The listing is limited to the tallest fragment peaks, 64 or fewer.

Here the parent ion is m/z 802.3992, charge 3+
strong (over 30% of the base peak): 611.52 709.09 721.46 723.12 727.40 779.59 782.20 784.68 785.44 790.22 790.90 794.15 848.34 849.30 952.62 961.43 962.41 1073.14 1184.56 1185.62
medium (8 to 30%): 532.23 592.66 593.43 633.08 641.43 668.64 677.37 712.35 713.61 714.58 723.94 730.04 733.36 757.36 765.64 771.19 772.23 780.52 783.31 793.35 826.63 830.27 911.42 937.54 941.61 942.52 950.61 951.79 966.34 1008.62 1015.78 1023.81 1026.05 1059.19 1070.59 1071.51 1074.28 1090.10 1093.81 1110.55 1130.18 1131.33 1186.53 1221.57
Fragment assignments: 532.23: y5; 611.52: y11 2+; 641.43: b11 2+ or y17 3+; 668.64: y12 2+; 723.12: b12 2+; 733.36: y7; 779.59: b13 2+; 790.22: y14 2+; 826.63: b7; 848.34: y8; 849.30: y8 isotope; 937.54: b16 2+; 941.61: b8; 961.43: y9; 962.41: y9 isotope; 966.34: b17 2+; 1023.81: b18 2+; 1026.05: y18 2+; 1070.59: b9; 1073.14: b19 2+; 1090.10: y19 2+; 1130.18: b20 2+; 1184.56: b10; 1185.62: b10 isotope; 1221.57: y11
Proposed sequence: LLQETKLDENPYIDSNGDVNK
Assignment confidence: 0.99
Modified residues: none; Error: -0.0 ppm; Bond coverage: 14 of 20; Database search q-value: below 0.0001; Order not shown by the fragments: E4-L7, P11-Y12, S15-N16

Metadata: Species listed for the study: Bathymodiolus thermophilus and Bathymodiolus azoricus. Recorded for this sample: material: gill tissue. The protease used was trypsin. Low-resolution MS/MS; allow 0.5 m/z on fragment masses.